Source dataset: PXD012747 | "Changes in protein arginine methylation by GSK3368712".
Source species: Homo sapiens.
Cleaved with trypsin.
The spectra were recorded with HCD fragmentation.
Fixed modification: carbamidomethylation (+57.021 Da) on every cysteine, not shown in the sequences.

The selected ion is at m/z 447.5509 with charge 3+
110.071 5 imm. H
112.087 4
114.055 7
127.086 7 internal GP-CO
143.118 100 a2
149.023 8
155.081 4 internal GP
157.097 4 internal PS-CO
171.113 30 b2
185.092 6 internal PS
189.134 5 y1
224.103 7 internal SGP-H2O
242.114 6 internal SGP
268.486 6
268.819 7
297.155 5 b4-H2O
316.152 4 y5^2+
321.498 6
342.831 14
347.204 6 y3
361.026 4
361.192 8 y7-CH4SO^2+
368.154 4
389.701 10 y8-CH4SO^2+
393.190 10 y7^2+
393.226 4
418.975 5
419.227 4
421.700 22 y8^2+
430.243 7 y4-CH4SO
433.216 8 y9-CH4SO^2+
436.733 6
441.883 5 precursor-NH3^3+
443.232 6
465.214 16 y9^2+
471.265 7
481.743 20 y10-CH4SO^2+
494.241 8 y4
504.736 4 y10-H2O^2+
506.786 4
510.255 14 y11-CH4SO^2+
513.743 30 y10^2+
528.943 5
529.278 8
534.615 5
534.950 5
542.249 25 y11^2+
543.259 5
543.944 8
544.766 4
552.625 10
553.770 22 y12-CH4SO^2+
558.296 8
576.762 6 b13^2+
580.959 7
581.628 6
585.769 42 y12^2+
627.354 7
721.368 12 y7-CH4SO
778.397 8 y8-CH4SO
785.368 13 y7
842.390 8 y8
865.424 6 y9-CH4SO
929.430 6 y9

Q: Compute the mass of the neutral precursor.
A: In daltons, 1339.631, from (m/z − 1.00728) × 3.

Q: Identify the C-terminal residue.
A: Residue: arginine (R).

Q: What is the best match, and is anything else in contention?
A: GLSGPSGPGHM(ox)ASR(me)
Chance of being right: 99%

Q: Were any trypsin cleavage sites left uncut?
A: Zero missed sites.

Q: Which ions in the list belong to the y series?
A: y1, y3, y4, y5, y7, y8, y9, y10, y11 and y12.